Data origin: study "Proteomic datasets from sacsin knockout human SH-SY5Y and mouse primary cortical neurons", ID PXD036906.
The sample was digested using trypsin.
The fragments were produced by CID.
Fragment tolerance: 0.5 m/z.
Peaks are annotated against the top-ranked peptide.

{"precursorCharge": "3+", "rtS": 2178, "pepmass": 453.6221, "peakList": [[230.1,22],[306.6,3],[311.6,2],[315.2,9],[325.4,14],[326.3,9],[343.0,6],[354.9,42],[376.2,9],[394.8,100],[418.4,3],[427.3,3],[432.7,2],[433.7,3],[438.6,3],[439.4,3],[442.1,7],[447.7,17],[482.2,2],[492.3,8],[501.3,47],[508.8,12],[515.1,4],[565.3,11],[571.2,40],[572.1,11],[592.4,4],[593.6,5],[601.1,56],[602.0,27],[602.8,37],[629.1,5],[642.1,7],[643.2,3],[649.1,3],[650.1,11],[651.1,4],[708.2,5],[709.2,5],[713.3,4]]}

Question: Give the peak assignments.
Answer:
376.2,y(1)+
394.8,y(5)++
508.8,y(7)++
343.0,b(1)+
442.1,b(2)+
571.2,b(3)+
642.1,b(4)+
713.3,b(5)+
492.3,b(7)++
315.2,a(1)+
447.7,precursor-H2O+++
572.1,b(3)+ iso1
643.2,b(4)+ iso1

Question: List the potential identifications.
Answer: (tmt)-IVEAANRK(tmt)
Match confidence: 98%